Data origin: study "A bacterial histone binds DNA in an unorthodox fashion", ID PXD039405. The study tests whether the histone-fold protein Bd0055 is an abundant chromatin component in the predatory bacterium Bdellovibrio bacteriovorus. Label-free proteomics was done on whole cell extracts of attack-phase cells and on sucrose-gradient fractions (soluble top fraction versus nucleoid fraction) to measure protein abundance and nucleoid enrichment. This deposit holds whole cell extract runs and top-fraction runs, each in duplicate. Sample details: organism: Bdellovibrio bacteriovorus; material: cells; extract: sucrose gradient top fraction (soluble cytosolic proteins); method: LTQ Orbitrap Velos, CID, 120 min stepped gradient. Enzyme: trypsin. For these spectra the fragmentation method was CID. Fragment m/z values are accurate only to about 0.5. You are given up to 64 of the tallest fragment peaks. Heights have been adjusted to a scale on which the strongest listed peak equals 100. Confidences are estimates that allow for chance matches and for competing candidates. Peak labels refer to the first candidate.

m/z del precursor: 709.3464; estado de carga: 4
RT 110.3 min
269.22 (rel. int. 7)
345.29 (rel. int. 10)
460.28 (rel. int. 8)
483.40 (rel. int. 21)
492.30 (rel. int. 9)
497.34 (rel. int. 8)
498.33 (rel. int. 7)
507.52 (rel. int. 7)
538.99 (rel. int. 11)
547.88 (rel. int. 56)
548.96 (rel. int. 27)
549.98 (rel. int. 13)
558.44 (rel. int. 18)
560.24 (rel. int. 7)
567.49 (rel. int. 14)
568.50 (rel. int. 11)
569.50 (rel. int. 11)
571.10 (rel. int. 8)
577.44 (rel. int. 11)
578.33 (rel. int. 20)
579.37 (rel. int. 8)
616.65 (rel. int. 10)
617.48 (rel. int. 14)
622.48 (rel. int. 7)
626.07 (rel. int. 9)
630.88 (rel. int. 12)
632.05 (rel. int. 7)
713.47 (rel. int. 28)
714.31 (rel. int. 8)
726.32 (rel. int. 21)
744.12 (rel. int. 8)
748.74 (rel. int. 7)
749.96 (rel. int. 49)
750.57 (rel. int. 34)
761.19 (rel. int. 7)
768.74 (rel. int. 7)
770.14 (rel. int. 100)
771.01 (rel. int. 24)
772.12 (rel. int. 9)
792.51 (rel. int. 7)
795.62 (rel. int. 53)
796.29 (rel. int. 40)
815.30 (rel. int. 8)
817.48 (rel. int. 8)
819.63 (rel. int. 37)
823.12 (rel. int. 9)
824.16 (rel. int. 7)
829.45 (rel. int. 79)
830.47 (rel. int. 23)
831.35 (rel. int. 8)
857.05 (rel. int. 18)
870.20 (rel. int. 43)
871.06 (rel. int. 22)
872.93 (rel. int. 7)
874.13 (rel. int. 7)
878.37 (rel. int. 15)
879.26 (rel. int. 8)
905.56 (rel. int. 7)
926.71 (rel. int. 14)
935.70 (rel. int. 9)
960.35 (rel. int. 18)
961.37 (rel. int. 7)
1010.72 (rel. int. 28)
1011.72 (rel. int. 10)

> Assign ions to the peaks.
345.29 = y3 +AVR, 460.28 = y4 +D, 547.88 = y9++, 713.47 = y12++ +SED, 770.14 = y13++ +L, 819.63 = y14++ +V, 870.20 = y15++ +T, 1010.72 = y18++ +PAL, 726.32 = y19+++ +R, 749.96 = y20+++ +A, 795.62 = y21+++ +H, 829.45 = y22+++ +T, 878.37 = y23+++ +M[+15.9949], 815.30 = b7, 492.30 = b9++ +PA, 748.74 = b14++, 935.70 = b17++ +EDE, 817.48 = y7-NH3, 560.24 = a5, 483.40 = y8++ or b9-H2O++, 926.71 = y16++ or b17-H2O++

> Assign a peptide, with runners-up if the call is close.
SDM[+15.9949]THARPALTVLSEDEMAFRDAVR, 99%